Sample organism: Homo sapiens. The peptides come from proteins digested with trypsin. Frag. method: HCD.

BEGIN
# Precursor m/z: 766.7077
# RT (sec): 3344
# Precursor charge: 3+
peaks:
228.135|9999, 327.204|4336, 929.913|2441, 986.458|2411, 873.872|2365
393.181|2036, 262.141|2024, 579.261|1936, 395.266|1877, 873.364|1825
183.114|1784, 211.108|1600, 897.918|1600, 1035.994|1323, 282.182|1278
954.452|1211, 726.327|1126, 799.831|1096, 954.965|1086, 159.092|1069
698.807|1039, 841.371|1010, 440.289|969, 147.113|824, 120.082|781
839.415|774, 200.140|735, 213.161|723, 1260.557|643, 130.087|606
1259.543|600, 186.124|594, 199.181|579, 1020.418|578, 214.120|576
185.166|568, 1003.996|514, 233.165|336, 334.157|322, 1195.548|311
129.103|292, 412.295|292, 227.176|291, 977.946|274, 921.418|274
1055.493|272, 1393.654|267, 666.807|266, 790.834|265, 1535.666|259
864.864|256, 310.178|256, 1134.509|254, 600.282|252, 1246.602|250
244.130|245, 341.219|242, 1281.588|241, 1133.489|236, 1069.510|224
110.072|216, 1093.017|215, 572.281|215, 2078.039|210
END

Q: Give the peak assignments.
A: 147.113: y1 +K, 262.141: y2 +D, 393.181: y3 +M, 579.261: y4 +W, 726.327: y5 +F, 839.415: y6 +I, 954.452: y7 +D, 1055.493: y8 +T, 1259.543: y10 +GM(ox), 698.807: y11²⁺ +H, 799.831: y13²⁺ +SD, 873.364: y14²⁺ +F, 929.913: y15²⁺ +I, 986.458: y16²⁺ +I, 1035.994: y17²⁺ +V, 1093.017: y18²⁺ +N, 228.135: b2 +LN, 327.204: b3 +V, 440.289: b4 +I, 129.103: y1-H2O, 130.087: y1-NH3, 244.130: y2-H2O, 1195.548: y10-CH4SO, 666.807: y11-CH4SO²⁺, 790.834: y13-H2O²⁺, 841.371: y14-CH4SO²⁺, 864.864: y14-NH3²⁺, 897.918: y15-CH4SO²⁺, 977.946: y16-NH3²⁺, 1003.996: y17-CH4SO²⁺, 211.108: b2-NH3, 310.178: b3-NH3, 200.140: a2, 412.295: a4, 185.166: int(VI-CO), 186.124: int(NV-CO), 199.181: int(II-CO), 213.161: int(VI), 214.120: int(NV), 227.176: int(II), 334.157: int(FW), 110.072: imm(H), 120.082: imm(F), 159.092: imm(W), 873.872: y14²⁺ M+1, 1260.557: y10 M+1

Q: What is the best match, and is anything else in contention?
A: LNVIIFSDHGM(ox)TDIFWMDK
Match confidence: firm, 99%

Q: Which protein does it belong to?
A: Glycerophosphocholine cholinephosphodiesterase ENPP6 (ENPP6, Q6UWR7), residues 233 to 251.